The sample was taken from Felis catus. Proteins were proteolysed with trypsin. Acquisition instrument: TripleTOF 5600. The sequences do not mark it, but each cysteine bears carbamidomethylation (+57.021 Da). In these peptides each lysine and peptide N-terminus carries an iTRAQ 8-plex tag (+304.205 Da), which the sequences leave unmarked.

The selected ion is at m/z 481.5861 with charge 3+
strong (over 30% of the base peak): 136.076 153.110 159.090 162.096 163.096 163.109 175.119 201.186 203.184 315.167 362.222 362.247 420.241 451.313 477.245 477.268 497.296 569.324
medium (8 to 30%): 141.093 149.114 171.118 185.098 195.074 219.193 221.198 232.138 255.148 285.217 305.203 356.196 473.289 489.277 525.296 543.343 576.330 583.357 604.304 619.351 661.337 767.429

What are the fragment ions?
y1 175.119; y2 232.138; y5 489.277; y6 604.304; b2 619.351; internal SAVG 315.167; imm Y 136.076; imm W 159.090

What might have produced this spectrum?
WQYGDSAVGR (99%)